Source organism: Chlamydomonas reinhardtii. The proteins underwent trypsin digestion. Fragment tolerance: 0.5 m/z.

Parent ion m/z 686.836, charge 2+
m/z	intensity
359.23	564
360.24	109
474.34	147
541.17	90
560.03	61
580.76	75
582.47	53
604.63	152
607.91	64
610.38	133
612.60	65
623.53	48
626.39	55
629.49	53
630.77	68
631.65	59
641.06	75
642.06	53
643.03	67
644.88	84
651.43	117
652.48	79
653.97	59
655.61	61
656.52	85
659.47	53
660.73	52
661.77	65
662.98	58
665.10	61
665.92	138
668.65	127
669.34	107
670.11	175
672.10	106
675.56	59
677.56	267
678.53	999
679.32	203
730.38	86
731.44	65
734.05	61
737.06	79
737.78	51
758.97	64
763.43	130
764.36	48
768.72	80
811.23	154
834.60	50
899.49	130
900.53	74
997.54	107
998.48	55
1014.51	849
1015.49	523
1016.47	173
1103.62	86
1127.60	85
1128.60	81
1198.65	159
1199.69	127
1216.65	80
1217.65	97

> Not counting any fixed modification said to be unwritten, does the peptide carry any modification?
Yes, it carries carbamidomethylation on C7.

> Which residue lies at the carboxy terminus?
Residue: arginine (R).

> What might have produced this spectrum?
1) RLGGPEC(+57.02)EDIAR [0.99]

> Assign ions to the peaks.
b9 = 1014.51, y3 = 359.23, b9 iso1 = 1015.49, b11 = 1198.65, y4 = 474.34, b6 = 610.38, b8 = 899.49, y6 = 763.43, b11 iso1 = 1199.69, y3 iso1 = 360.24, b9-NH3 = 997.54, y10 = 1103.62, b10 = 1127.60, y11 = 1216.65, b8 iso1 = 900.53, b9-NH3 iso1 = 998.48, a6 = 582.47, y6 iso1 = 764.36

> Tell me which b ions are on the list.
b6, b8, b9, b10 and b11.

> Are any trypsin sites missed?
Yes, 1; the enzyme did not cut after R1.

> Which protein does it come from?
Uncharacterized protein (CHLRE_09g394350v5, A0A2K3DDA3), residues 1753 to 1764.